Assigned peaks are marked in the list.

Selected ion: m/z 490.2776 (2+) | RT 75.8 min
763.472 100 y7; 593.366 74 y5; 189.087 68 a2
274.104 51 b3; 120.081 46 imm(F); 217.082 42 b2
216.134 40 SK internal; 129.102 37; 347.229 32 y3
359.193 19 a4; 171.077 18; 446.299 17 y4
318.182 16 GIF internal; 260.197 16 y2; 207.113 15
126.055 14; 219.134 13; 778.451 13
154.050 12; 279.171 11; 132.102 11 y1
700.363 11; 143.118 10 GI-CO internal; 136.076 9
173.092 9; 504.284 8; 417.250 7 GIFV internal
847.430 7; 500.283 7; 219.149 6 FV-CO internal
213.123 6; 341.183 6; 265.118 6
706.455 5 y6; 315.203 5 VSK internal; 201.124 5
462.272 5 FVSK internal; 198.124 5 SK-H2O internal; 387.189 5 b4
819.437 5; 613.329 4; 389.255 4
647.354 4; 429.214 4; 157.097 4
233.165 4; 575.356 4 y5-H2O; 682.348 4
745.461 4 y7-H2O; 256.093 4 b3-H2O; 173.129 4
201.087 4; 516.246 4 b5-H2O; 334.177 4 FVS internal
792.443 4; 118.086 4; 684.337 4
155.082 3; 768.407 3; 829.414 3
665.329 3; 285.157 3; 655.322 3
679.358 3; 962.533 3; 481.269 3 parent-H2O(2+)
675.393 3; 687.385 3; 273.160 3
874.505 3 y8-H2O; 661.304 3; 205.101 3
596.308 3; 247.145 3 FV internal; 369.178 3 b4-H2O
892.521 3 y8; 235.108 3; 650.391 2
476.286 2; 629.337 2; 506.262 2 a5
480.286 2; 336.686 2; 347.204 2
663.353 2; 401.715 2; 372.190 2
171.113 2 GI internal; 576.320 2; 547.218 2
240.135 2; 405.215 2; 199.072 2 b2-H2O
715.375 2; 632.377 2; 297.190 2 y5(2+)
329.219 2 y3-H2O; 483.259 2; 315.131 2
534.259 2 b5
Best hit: SEGIFVSKI
Certainty: 99%
Competing matches: nothing close
Modifications: none
Elemental formula: C45H74N10O14
Calculated monoisotopic mass: 978.5386 Da
Precursor error: +2.1 ppm
Matched intensity: 65%
Bonds covered: 8 of 8
From protein: E3 ubiquitin-protein ligase PDZRN3 (PDZRN3, Q9UPQ7)
Protein positions: 278-286
Species: Homo sapiens
Measured neutral mass: 978.541 Da

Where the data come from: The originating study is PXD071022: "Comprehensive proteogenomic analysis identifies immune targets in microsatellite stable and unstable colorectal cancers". The sample is from Homo sapiens. Sample conditions: material: primary tumor tissue (large intestine); clinical group: mucinous adenocarcinoma; extract: HLA class I peptides (W6/32 immunoprecipitation). Enzyme field: none; sample not digested. Spectrometer: Orbitrap Ascend.